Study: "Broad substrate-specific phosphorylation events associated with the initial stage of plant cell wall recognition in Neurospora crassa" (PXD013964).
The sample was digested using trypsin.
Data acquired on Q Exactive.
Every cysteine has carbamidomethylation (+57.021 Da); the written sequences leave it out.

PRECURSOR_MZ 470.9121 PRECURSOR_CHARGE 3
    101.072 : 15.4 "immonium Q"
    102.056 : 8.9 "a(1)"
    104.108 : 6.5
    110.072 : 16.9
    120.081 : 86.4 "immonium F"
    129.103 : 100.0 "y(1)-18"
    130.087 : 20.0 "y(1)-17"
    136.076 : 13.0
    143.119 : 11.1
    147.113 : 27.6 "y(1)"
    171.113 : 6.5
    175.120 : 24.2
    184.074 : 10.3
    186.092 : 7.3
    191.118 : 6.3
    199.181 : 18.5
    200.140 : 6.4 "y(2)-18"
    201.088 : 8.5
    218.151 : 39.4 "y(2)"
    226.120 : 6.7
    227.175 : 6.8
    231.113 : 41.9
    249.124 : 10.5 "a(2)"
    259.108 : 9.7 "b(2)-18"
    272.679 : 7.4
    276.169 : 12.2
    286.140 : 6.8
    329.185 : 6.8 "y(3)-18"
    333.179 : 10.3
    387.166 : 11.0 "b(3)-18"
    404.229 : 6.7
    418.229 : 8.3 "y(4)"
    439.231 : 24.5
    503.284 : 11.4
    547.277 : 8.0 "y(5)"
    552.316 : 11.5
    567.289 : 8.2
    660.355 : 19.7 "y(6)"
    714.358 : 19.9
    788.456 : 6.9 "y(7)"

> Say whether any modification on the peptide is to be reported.
No modifications to list.

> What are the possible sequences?
#1 EFQAFKLEAEAK: confident, 99%

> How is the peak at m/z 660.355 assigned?
The ion y(6) accounts for m/z 660.355: the last 6 residues (LEAEAK), charge 1+.

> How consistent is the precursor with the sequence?
The m/z calculates to 470.9136, so the error is -3.3 ppm.

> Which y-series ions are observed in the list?
y1, y2, y4, y5, y6 and y7.

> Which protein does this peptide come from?
ELK domain-containing protein (NCU04826, Q7S6K9), residues 1285 to 1296.